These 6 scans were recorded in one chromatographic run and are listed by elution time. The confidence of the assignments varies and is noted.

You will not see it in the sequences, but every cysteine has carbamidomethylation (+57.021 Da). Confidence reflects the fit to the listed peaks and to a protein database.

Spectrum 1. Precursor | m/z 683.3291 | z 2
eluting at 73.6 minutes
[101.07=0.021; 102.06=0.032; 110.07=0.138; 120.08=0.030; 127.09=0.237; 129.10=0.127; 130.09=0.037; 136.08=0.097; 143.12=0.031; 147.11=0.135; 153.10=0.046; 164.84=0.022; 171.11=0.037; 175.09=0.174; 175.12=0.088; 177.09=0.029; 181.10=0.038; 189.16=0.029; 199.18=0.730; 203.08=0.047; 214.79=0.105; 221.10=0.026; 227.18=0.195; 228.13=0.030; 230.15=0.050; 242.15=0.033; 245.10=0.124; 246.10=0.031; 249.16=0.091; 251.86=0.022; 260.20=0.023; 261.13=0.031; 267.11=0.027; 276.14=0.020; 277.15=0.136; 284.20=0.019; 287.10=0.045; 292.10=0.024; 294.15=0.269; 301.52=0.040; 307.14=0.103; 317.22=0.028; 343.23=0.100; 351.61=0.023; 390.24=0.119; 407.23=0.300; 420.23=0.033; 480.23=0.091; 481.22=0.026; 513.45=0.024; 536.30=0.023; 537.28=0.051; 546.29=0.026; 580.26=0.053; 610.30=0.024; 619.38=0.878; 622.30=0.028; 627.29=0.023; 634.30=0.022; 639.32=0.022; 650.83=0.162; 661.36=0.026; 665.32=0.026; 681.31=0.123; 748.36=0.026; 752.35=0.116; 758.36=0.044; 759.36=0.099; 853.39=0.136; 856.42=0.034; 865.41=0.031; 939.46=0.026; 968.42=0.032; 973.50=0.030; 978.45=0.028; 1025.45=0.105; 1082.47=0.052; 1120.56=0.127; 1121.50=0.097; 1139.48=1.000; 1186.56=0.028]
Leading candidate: unknown
Neutral mass: 1364.644 Da

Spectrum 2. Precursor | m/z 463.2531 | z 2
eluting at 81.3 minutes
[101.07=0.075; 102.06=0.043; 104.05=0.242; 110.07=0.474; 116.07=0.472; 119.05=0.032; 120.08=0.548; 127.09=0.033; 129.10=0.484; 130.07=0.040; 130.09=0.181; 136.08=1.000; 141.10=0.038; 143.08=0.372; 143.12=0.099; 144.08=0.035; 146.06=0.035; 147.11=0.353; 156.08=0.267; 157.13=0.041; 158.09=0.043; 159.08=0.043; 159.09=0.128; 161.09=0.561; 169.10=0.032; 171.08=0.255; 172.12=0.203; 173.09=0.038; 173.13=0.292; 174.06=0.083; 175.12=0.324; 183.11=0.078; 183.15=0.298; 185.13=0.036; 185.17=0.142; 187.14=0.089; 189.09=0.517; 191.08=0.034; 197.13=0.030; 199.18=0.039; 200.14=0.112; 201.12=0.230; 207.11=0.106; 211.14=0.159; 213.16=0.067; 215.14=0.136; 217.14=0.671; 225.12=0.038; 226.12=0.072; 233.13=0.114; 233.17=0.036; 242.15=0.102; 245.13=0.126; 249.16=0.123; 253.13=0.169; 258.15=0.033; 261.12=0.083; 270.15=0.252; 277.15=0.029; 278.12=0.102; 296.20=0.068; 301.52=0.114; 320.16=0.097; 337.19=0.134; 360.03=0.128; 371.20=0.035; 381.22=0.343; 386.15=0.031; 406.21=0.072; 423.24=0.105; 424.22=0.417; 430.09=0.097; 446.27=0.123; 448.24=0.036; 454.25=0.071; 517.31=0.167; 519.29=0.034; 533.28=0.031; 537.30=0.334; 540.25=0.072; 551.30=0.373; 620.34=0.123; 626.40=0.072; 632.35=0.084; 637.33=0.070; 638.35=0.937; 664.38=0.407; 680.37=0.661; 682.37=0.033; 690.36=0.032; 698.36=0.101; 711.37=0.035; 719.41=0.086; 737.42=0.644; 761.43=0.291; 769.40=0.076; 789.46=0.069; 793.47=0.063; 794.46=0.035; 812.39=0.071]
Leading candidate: unknown
Neutral mass: 924.492 Da

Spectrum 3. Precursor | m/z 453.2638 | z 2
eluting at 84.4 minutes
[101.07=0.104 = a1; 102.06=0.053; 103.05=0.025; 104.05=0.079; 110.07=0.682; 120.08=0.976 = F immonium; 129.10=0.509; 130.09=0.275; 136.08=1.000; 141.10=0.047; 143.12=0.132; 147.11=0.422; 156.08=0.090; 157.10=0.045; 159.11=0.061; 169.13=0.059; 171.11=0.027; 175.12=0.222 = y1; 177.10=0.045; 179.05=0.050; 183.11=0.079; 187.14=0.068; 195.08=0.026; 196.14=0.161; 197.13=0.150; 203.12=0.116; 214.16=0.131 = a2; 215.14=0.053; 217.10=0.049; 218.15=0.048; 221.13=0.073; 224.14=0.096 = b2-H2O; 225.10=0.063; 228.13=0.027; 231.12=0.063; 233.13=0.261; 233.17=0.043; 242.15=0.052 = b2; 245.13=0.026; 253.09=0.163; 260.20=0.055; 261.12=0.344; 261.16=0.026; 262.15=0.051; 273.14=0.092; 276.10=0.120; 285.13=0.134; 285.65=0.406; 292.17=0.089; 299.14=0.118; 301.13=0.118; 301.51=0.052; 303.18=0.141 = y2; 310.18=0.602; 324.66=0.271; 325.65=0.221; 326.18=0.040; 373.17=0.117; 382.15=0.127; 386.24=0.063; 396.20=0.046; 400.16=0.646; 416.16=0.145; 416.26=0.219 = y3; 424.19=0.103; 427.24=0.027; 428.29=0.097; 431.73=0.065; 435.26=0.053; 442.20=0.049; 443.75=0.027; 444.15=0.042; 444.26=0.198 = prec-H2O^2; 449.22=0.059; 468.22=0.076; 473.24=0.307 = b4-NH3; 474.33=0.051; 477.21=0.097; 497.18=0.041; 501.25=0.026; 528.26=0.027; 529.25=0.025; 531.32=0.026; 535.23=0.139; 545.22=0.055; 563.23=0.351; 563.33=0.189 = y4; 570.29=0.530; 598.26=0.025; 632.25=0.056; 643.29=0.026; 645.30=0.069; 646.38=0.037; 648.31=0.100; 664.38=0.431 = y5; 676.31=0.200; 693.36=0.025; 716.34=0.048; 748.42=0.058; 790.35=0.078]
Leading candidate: QLTFIQR (prob. 60%)
Neutral mass: 904.513 Da

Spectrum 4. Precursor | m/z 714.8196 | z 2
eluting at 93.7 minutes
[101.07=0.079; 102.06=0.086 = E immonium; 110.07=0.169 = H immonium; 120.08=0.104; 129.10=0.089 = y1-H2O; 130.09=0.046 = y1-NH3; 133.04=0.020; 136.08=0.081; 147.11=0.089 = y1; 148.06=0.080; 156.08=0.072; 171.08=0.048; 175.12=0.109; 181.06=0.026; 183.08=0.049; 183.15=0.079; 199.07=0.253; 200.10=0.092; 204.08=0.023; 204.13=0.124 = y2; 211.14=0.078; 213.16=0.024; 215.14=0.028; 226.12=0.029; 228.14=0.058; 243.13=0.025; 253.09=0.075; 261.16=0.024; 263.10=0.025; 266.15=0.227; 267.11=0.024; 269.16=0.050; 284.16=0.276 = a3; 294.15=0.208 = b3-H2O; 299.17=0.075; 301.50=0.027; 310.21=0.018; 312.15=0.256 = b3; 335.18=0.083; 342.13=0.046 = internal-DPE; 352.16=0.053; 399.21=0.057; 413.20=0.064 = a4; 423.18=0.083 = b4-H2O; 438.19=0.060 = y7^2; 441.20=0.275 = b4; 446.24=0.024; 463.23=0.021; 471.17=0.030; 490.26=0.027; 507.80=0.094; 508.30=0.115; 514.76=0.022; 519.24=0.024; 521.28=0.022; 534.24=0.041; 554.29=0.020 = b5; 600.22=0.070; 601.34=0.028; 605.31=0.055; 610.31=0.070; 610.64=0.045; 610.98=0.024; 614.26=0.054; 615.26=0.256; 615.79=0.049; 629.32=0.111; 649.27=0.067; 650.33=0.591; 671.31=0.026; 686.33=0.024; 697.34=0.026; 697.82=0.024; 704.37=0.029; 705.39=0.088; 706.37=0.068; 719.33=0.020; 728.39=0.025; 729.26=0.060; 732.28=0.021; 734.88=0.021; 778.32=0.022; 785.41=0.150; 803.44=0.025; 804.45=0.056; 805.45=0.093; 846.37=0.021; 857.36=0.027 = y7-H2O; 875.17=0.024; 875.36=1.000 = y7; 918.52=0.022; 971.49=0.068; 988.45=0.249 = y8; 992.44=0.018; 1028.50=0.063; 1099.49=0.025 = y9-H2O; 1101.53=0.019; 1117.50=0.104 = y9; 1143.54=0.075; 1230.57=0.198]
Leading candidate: VDPELM[Oxidation]HEEEGK (prob. 35%)
Neutral mass: 1427.625 Da

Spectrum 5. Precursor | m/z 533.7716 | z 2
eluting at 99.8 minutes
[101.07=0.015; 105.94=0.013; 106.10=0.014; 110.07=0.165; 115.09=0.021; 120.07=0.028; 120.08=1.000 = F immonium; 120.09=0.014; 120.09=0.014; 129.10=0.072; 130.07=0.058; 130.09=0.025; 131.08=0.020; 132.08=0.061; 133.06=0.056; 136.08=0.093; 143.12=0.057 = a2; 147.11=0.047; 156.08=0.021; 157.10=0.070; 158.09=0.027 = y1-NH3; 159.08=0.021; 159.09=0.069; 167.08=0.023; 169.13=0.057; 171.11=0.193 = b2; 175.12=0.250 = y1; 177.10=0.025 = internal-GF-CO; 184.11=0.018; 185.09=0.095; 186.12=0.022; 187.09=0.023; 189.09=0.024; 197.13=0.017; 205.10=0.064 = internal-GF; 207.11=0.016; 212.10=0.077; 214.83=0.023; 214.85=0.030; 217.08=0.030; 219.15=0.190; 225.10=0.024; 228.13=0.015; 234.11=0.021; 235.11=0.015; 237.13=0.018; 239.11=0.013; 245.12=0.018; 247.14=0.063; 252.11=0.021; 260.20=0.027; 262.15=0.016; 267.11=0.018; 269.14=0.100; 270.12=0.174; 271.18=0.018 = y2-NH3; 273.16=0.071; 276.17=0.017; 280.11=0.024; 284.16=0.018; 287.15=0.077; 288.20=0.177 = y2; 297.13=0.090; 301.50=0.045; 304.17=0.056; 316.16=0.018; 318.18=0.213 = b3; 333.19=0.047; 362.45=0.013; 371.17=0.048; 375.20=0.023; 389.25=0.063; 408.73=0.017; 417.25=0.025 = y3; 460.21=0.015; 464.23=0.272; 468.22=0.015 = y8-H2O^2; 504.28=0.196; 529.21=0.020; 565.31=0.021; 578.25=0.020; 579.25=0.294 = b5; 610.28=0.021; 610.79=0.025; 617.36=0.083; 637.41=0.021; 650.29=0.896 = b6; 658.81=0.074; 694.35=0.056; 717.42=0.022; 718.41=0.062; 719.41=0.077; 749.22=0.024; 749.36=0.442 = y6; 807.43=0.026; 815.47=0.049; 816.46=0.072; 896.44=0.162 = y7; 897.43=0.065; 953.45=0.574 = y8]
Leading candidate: IGFCTAEIR (prob. 90%)
Modified residues: only the fixed ones
Calculated mass: 1065.5277 Da
Precursor mass error: +0.9 ppm
Neutral mass: 1065.529 Da

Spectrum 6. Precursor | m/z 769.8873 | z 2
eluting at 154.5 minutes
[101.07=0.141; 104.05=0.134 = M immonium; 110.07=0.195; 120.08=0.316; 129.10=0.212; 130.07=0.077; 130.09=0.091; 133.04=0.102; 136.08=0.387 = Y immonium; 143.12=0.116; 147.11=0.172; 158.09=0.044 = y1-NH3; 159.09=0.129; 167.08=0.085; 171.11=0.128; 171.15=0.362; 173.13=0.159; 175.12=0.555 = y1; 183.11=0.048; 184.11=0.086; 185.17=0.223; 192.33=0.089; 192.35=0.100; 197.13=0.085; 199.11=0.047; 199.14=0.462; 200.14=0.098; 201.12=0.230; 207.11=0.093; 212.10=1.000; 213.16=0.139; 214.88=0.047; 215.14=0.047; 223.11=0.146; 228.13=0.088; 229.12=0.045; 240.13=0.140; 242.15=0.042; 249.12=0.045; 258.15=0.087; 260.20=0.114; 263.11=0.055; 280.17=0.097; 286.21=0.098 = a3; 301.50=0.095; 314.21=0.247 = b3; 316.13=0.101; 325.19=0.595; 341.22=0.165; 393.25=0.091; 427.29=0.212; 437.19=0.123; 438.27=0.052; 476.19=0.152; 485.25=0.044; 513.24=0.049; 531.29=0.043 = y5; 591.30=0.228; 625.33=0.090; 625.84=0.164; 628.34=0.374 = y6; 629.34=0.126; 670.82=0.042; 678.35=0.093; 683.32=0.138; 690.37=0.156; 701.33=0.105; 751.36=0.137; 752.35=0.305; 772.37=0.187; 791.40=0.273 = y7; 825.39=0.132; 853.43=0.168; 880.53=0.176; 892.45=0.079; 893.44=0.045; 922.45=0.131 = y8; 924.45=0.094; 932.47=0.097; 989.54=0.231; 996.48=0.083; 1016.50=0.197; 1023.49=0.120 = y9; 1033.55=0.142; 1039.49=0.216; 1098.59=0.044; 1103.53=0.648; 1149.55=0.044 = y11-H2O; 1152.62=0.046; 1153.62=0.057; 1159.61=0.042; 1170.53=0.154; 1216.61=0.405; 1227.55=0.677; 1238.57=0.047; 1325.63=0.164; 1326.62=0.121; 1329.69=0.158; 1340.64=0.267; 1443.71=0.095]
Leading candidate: LLSGGSTMYPGIADR as its M+1 isotope (prob. 85%)
Modified residues: none
Calculated mass: 1536.7606 Da
Neutral mass: 1537.760 Da (M+1 peak)

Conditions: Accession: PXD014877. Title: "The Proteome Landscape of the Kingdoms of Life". Conditions of this sample: organism: Gallus gallus; fraction: high-pH fraction 7. Digestion protease: trypsin. These are HCD spectra acquired on Q Exactive.